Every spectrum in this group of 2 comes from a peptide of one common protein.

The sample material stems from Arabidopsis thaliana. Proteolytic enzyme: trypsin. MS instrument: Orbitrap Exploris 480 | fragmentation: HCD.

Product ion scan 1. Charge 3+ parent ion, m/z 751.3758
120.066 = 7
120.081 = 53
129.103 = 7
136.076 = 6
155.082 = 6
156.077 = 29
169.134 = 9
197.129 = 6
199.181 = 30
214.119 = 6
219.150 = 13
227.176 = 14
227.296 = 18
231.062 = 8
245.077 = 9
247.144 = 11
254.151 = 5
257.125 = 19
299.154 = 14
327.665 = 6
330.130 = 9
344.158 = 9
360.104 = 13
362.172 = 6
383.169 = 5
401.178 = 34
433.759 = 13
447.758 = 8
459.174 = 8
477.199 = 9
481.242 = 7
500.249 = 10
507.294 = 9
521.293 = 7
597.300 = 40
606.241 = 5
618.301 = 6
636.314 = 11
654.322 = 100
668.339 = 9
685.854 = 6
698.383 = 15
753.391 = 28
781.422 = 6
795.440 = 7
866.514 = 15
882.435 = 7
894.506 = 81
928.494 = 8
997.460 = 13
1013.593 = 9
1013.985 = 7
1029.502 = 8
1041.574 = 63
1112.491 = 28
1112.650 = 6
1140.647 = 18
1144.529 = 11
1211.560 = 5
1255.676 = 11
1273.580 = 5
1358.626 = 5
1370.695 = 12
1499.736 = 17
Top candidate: LLAERDPVFVDDEVGPVGSTH
Assignment confidence: firm, 99%
Peak annotations:
* 156.077 = y1
* 257.125 = y2
* 344.158 = y3
* 401.178 = y4
* 500.249 = y5
* 597.300 = y6
* 299.154 = y6^2
* 654.322 = y7
* 327.665 = y7^2
* 753.391 = y8
* 882.435 = y9
* 997.460 = y10
* 1112.491 = y11
* 1211.560 = y12
* 1358.626 = y13
* 227.176 = b2
* 698.383 = b6
* 795.440 = b7
* 894.506 = b8
* 447.758 = b8^2
* 1041.574 = b9
* 521.293 = b9^2
* 1140.647 = b10
* 1255.676 = b11
* 1370.695 = b12
* 685.854 = b12^2
* 1499.736 = b13
* 383.169 = y4-18
* 636.314 = y7-18
* 199.181 = a2
* 866.514 = a8
* 1112.650 = a10
* 155.082 = GP internal
* 169.134 = PV-28 internal
* 197.129 = PV internal
* 219.150 = VF-28 internal
* 231.062 = DD internal
* 245.077 = DE internal
* 247.144 = VF internal
* 254.151 = VGP internal
* 330.130 = VDD internal
* 360.104 = DDE internal
* 362.172 = FVD internal
* 459.174 = VDDE internal
* 477.199 = FVDD internal
* 120.081 = immonium F

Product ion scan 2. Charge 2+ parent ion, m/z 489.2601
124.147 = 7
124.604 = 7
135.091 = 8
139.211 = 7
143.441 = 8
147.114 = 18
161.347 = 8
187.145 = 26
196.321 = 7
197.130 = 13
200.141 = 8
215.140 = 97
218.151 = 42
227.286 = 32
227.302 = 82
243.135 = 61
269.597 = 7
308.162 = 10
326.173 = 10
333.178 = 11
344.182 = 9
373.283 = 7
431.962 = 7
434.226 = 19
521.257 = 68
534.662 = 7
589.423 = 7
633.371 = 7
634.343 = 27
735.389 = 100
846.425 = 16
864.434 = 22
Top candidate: LETISTDAK
Assignment confidence: firm, 99%
Peak annotations:
* 147.114 = y1
* 218.151 = y2
* 333.178 = y3
* 434.226 = y4
* 521.257 = y5
* 634.343 = y6
* 735.389 = y7
* 864.434 = y8
* 243.135 = b2
* 344.182 = b3
* 200.141 = y2-18
* 846.425 = y8-18
* 326.173 = b3-18
* 215.140 = a2

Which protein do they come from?
Probable disease resistance protein At5g45490 (At5g45490, Q9FHI7).

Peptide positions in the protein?
LETISTDAK (152-160), LLAERDPVFVDDEVGPVGSTH (318-338).

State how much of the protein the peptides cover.
30 of its 354 residues (8%).